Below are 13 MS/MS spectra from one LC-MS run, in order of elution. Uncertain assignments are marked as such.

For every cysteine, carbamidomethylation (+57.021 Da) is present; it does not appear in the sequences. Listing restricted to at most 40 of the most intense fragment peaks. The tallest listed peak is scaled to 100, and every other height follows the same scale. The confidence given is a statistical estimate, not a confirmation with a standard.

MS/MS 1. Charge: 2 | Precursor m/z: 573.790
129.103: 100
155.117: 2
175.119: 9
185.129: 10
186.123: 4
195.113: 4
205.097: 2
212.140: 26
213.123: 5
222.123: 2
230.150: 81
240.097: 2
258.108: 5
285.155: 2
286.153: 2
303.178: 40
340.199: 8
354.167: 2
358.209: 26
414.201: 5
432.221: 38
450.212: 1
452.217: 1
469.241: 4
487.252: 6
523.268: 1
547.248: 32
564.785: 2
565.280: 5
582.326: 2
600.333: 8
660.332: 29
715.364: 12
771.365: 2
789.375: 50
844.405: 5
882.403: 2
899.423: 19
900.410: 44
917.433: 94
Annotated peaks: 175.119 -> y1, 212.140 -> b2-H2O, 213.123 -> b2-NH3, 230.150 -> b2, 240.097 -> int(QE-H2O), 258.108 -> int(QE), 286.153 -> y2-NH3, 303.178 -> y2, 340.199 -> b3-H2O, 358.209 -> b3, 432.221 -> y3, 450.212 -> y7-H2O++, 469.241 -> b4-H2O, 487.252 -> b4, 523.268 -> y8++, 547.248 -> y4, 564.785 -> prec-H2O++, 565.280 -> prec-NH3++, 582.326 -> b5-H2O, 600.333 -> b5, 660.332 -> y5, 715.364 -> b6, 771.365 -> y6-H2O, 789.375 -> y6, 844.405 -> b7, 899.423 -> y7-H2O, 900.410 -> y7-NH3, 917.433 -> y7
Putative peptide: TKQEIDEQR (near certain, 99%)
Modified residues: none | Theoretical neutral mass: 1145.5677 Da | Intensity explained: 80% | Bonds covered: 8 of 8 | Source protein: Cerebellar degeneration-related protein 2 (CDR2, Q01850) | Order taken from the database: none

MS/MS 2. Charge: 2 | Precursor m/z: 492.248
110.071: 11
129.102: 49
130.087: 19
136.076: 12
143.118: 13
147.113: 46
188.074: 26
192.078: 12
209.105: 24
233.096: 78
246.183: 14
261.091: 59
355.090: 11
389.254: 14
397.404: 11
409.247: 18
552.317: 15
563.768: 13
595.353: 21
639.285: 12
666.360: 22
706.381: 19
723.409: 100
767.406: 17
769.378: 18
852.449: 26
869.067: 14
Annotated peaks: 129.102 -> y1-H2O, 130.087 -> y1-NH3, 136.076 -> imm(Y), 147.113 -> y1, 233.096 -> a2, 246.183 -> y2, 261.091 -> b2, 409.247 -> y3, 595.353 -> y5, 706.381 -> y6-NH3, 723.409 -> y6, 852.449 -> y7
Putative peptide: MQ[Deamidated]QSVYVK (near certain, 99%)
Modified residues: deamidation on Q2 | Theoretical neutral mass: 982.4794 Da | Intensity explained: 67% | Bonds covered: 6 of 7 | Source protein: Kinectin (KTN1, Q86UP2) | Order taken from the database: S4-V5

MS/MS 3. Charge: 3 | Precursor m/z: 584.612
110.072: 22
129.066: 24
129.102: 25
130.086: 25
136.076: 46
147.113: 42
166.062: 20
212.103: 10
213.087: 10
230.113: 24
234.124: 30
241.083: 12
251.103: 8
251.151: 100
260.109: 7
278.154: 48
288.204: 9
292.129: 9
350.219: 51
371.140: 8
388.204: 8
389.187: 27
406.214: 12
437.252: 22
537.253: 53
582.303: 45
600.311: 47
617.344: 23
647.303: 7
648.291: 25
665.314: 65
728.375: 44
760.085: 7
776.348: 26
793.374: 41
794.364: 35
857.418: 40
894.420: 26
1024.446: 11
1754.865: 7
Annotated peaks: 110.072 -> imm(H), 129.102 -> y1-H2O, 130.086 -> y1-NH3, 136.076 -> imm(Y), 147.113 -> y1, 212.103 -> int(TQ-H2O), 230.113 -> int(TQ), 251.103 -> int(SY), 251.151 -> b2, 260.109 -> int(QM), 278.154 -> y2, 292.129 -> int(YQ), 350.219 -> b3, 388.204 -> y3-H2O, 389.187 -> y3-NH3, 406.214 -> y3, 437.252 -> b4, 537.253 -> y4, 582.303 -> b5-H2O, 600.311 -> b5, 648.291 -> y5-NH3, 665.314 -> y5, 728.375 -> b6, 776.348 -> y6-NH3, 793.374 -> y6, 857.418 -> b7, 894.420 -> y7
Putative peptide: IHVSYQETQQMQMK with an M+1 precursor (very likely, 90%)
Modified residues: none | Theoretical neutral mass: 1749.8178 Da | Intensity explained: 82% | Bonds covered: 12 of 13 | Source protein: Kinectin (KTN1, Q86UP2) | Order taken from the database: I1-H2

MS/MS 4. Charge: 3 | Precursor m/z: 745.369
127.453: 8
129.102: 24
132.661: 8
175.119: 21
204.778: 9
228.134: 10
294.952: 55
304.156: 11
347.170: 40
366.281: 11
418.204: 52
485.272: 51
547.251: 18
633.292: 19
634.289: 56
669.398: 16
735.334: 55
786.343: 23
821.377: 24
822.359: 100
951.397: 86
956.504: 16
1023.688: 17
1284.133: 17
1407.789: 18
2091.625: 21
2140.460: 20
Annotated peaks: 175.119 -> y1, 228.134 -> int(GVA), 347.170 -> y3, 418.204 -> y4, 485.272 -> b5, 547.251 -> y5, 634.289 -> y6, 669.398 -> b7, 735.334 -> y7, 822.359 -> y8, 951.397 -> y9
Putative peptide: KAEGVALTNATGAVESTSQ[Deamidated]AGDR (very likely, 90%)
Modified residues: deamidation on Q19 | Theoretical neutral mass: 2233.0822 Da | Intensity explained: 63% | Bonds covered: 10 of 22 | Source protein: Protein kinase C and casein kinase substrate in neurons protein 1 (PACSIN1, Q9BY11) | Order taken from the database: K1-V5, A6-L7, T8-V14, G21-D22

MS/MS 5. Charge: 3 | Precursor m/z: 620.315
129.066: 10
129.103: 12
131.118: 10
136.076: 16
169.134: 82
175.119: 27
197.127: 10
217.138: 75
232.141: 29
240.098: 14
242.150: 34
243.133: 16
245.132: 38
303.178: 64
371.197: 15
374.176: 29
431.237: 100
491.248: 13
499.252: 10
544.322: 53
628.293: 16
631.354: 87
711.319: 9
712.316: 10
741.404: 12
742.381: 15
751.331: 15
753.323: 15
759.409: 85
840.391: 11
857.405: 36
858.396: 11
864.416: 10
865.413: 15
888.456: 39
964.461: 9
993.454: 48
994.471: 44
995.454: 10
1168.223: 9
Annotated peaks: 129.066 -> int(AG), 175.119 -> y1, 232.141 -> y2, 242.150 -> b2, 243.133 -> int(LE), 303.178 -> y3, 431.237 -> y4, 499.252 -> b4, 544.322 -> y5, 628.293 -> b5, 631.354 -> y6, 712.316 -> b6-NH3, 741.404 -> y7-H2O, 742.381 -> y7-NH3, 759.409 -> y7, 857.405 -> b7, 864.416 -> y15-NH3++, 888.456 -> y8
Putative peptide: LQQEETQLEQSIQAGR with an M+1 precursor (very likely, 90%)
Modified residues: none | Theoretical neutral mass: 1856.9228 Da | Intensity explained: 56% | Bonds covered: 12 of 15 | Source protein: Epidermal growth factor receptor substrate 15-like 1 (EPS15L1, Q9UBC2) | Order taken from the database: L1-Q2, Q3-E4, T6-Q7

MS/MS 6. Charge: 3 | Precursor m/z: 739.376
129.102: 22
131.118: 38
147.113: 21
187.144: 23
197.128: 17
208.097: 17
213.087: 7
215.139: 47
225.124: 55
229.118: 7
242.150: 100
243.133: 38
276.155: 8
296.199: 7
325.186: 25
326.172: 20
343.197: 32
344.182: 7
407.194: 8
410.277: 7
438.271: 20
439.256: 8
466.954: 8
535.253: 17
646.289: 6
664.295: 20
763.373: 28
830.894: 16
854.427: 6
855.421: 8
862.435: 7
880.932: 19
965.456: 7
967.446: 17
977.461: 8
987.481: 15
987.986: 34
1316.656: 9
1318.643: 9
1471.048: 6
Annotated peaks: 129.102 -> y1-H2O, 147.113 -> y1, 187.144 -> int(TL-CO), 197.128 -> int(TL-H2O), 215.139 -> int(TL), 225.124 -> b2-NH3, 229.118 -> int(VE), 242.150 -> b2, 276.155 -> y2, 325.186 -> b3-H2O, 326.172 -> b3-NH3, 343.197 -> b3, 407.194 -> y3, 438.271 -> b4-H2O, 439.256 -> b4-NH3, 535.253 -> y4, 646.289 -> y5-H2O, 664.295 -> y5, 763.373 -> y6, 862.435 -> y7, 880.932 -> y15++, 977.461 -> y8, 987.986 -> y17++, 1316.656 -> y11
Putative peptide: LQTLVSEQ[Deamidated]PNKDVVEQMEK (very likely, 85%); alternatively LQTLVSEQPN[Deamidated]KDVVEQMEK (long shot, 10%)
Modified residues: deamidation on Q8 | Theoretical neutral mass: 2215.1042 Da | Intensity explained: 73% | Bonds covered: 12 of 18 | Source protein: Kinectin (KTN1, Q86UP2) | Order taken from the database: L1-Q2, V5-Q8, P9-K11

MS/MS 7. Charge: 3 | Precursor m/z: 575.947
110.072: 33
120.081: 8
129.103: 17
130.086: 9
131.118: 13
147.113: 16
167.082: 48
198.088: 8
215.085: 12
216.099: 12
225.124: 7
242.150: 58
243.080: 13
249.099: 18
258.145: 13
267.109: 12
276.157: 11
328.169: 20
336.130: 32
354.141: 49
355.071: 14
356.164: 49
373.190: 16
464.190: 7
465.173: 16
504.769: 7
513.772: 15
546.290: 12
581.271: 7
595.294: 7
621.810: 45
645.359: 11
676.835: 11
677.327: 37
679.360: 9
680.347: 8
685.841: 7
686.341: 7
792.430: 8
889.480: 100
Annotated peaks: 110.072 -> imm(H), 120.081 -> imm(F), 129.103 -> y1-H2O, 130.086 -> y1-NH3, 147.113 -> y1, 198.088 -> int(QS-H2O), 215.085 -> a2, 216.099 -> int(QS), 242.150 -> int(LQ), 243.080 -> b2, 249.099 -> int(EH-H2O), 258.145 -> y2-H2O, 267.109 -> int(EH), 276.157 -> y2, 328.169 -> a3, 336.130 -> int(SEH-H2O), 354.141 -> int(SEH), 356.164 -> b3, 373.190 -> int(MLQ), 504.769 -> y9-H2O++, 513.772 -> y9++, 546.290 -> y5, 621.810 -> y11++, 645.359 -> y6, 676.835 -> y12-H2O++, 677.327 -> y12-NH3++, 685.841 -> y12++, 686.341 -> y12++ isotope, 792.430 -> y7, 889.480 -> y8
Putative peptide: [Gln->pyro-Glu]-QMLQSEHPFVNGVEK (near certain, 99%)
Modified residues: cyclisation to pyroglutamate on the N-terminus | Theoretical neutral mass: 1724.8192 Da | Intensity explained: 83% | Bonds covered: 10 of 14 | Source protein: Cerebellar degeneration-related protein 2 (CDR2, Q01850) | Order taken from the database: Q1-M2, S5-E6, N11-V13

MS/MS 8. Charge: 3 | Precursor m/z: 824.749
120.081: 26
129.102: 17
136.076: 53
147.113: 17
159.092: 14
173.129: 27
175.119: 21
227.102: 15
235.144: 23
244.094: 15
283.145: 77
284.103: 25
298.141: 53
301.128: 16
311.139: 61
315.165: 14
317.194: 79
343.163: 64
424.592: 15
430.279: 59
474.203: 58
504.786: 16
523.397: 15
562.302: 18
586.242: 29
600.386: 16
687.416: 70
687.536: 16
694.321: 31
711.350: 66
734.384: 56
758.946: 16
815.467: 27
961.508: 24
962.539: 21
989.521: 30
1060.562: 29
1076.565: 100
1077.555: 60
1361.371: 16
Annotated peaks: 120.081 -> imm(F), 159.092 -> imm(W), 175.119 -> y1, 227.102 -> int(PE), 284.103 -> b2-NH3, 298.141 -> int(PEA), 301.128 -> b2, 317.194 -> y3, 343.163 -> int(EVN), 430.279 -> y4, 600.386 -> y6, 687.416 -> y7, 694.321 -> b6-NH3, 711.350 -> b6, 815.467 -> y8, 962.539 -> y9, 1076.565 -> y10, 1077.555 -> y21-NH3++
Putative peptide: WNPEALPSNTGEVNFQSGIIAAR with an M+1 precursor (likely, 65%); alternatively WNPEALPSNTGEVN[Deamidated]FQSGIIAAR (long shot, 25%)
Source protein: Glycogen debranching enzyme (AGL, P35573)

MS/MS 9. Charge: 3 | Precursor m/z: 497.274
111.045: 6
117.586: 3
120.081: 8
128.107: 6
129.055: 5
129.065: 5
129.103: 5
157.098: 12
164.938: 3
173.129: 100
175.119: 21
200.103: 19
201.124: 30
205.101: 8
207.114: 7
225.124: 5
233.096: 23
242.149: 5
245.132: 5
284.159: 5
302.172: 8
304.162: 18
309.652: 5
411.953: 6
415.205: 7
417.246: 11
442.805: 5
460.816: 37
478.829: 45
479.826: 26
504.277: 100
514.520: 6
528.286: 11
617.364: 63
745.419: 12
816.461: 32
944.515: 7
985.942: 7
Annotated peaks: 173.129 -> a2, 175.119 -> y1, 200.103 -> int(QA), 201.124 -> b2, 205.101 -> int(TM-CO), 233.096 -> int(TM), 242.149 -> int(LQ), 245.132 -> int(ML), 284.159 -> b3-H2O, 302.172 -> b3, 304.162 -> y2, 415.205 -> b4-H2O, 417.246 -> y3, 504.277 -> y4, 528.286 -> b5-H2O, 617.364 -> y5, 745.419 -> y6, 816.461 -> y7, 944.515 -> y8
Putative peptide: TVTMLQAQLSLER (near certain, 99%)
Modified residues: none | Theoretical neutral mass: 1488.7970 Da | Intensity explained: 70% | Bonds covered: 10 of 12 | Source protein: Cerebellar degeneration-related protein 2 (CDR2, Q01850) | Order taken from the database: T1-V2, M4-L5

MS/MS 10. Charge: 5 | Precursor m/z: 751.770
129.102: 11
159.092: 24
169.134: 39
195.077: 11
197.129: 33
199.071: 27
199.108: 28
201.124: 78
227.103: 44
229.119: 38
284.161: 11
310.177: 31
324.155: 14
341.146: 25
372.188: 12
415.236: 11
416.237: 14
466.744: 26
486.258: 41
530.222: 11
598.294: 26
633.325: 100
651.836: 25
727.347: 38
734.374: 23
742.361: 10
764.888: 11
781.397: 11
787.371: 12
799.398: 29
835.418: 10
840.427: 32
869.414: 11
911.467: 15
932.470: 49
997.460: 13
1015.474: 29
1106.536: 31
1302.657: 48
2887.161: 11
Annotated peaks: 129.102 -> y1-H2O, 159.092 -> imm(W), 169.134 -> int(PV-CO), 197.129 -> int(PV), 199.108 -> int(PT), 201.124 -> a2, 227.103 -> int(EP), 229.119 -> b2, 284.161 -> int(PVS), 310.177 -> y2, 324.155 -> int(PEP), 341.146 -> int(NPE), 372.188 -> int(TGVN), 466.744 -> y8++, 486.258 -> b5, 633.325 -> y5, 651.836 -> y12++, 734.374 -> y6, 764.888 -> y14++, 781.397 -> b8-H2O, 799.398 -> b8, 835.418 -> y7, 869.414 -> b9-NH3, 932.470 -> y8, 997.460 -> b10-H2O, 1015.474 -> b10, 1106.536 -> y10, 1302.657 -> y12
Putative peptide: DLTGVNAQSEPVASGWELASVNPEPVSSPTTPPEYK with an M+1 precursor (very likely, 90%)
Modified residues: none | Theoretical neutral mass: 3752.8057 Da | Intensity explained: 80% | Bonds covered: 12 of 35 | Source protein: Cerebellar degeneration-related protein 2 (CDR2, Q01850) | Order taken from the database: D1-L2, T3-V5, N6-Q8, S9-E10, P11-N22, P23-E24, P25-V26, P32-E34, Y35-K36

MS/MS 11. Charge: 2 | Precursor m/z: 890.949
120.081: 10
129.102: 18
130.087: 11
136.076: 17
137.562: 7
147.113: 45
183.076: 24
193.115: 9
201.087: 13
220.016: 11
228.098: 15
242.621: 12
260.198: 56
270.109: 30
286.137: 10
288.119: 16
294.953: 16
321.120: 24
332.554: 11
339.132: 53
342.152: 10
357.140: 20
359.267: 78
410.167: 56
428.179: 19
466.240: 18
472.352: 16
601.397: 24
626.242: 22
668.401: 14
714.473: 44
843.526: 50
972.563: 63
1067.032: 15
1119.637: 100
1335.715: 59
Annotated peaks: 120.081 -> imm(F), 129.102 -> y1-H2O, 130.087 -> y1-NH3, 147.113 -> y1, 183.076 -> b2-H2O, 201.087 -> b2, 260.198 -> y2, 270.109 -> b3-H2O, 288.119 -> b3, 357.140 -> b4-H2O, 359.267 -> y3, 428.179 -> b5-H2O, 472.352 -> y4, 601.397 -> y5, 714.473 -> y6, 843.526 -> y7, 972.563 -> y8, 1119.637 -> y9, 1335.715 -> y11
Putative peptide: EASSASQ[Deamidated]FEELEIVLK (near certain, 99%)
Modified residues: deamidation on Q7 | Theoretical neutral mass: 1779.8778 Da | Intensity explained: 69% | Bonds covered: 12 of 15 | Source protein: Kinectin (KTN1, Q86UP2) | Order taken from the database: E1-A2, S4-A5, S6-Q7

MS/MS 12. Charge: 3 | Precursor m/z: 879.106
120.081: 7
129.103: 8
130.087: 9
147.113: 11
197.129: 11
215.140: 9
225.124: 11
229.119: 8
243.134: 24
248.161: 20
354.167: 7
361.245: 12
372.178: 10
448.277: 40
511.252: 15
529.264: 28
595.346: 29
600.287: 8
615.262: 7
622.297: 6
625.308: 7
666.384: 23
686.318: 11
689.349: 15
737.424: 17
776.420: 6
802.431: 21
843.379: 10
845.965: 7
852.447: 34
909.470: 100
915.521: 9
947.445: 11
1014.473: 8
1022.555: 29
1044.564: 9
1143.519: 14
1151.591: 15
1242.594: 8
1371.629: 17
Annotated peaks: 120.081 -> imm(F), 129.103 -> y1-H2O, 130.087 -> y1-NH3, 147.113 -> y1, 197.129 -> int(LT-H2O), 215.140 -> int(LT), 225.124 -> int(LE-H2O), 229.119 -> int(EV), 243.134 -> int(LE), 248.161 -> y2, 354.167 -> int(LEE-H2O), 361.245 -> y3, 372.178 -> int(LEE), 448.277 -> y4, 511.252 -> b6-H2O, 529.264 -> b6, 595.346 -> y5, 666.384 -> y6, 737.424 -> y7, 852.447 -> y8, 909.470 -> y9, 1014.473 -> b10, 1022.555 -> y10, 1143.519 -> b11, 1151.591 -> y11, 1242.594 -> b12, 1371.629 -> b13
Putative peptide: SSGPTVDQLEEVELQ[Deamidated]IGDAAFSLTK (near certain, 98%)
Modified residues: deamidation on Q15 | Theoretical neutral mass: 2634.2912 Da | Intensity explained: 80% | Bonds covered: 16 of 24 | Source protein: Renal cancer differentiation gene 1 protein (C4orf46, Q504U0) | Order taken from the database: S1-V6, D7-E10

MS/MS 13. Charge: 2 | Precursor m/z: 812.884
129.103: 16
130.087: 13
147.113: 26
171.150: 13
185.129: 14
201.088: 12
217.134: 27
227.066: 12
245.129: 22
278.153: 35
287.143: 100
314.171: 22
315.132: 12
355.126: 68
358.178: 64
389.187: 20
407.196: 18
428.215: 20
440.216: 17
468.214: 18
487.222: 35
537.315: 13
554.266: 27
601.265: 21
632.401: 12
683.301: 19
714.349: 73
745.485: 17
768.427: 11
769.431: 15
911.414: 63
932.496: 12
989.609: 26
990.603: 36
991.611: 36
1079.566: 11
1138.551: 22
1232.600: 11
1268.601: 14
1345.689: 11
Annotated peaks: 129.103 -> y1-H2O, 130.087 -> y1-NH3, 147.113 -> y1, 185.129 -> int(LA), 201.088 -> int(AE), 278.153 -> y2, 287.143 -> b2, 314.171 -> int(LAE), 315.132 -> int(AEN), 358.178 -> b3, 389.187 -> y3-H2O, 407.196 -> y3, 428.215 -> int(LAEN), 487.222 -> b4, 554.266 -> y4, 601.265 -> b5, 683.301 -> y5, 714.349 -> b6, 911.414 -> y7, 1138.551 -> y9
Putative peptide: [Acetyl]-MLAENLVEEFEMK (near certain, 99%)
Modified residues: acetylation on the N-terminus | Theoretical neutral mass: 1623.7524 Da | Intensity explained: 61% | Bonds covered: 10 of 12 | Source protein: Cerebellar degeneration-related protein 2 (CDR2, Q01850) | Order taken from the database: M1-L2, V7-E8

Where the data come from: Source organism: Homo sapiens. Peptides were produced with trypsin as the protease. Fragmentation: HCD.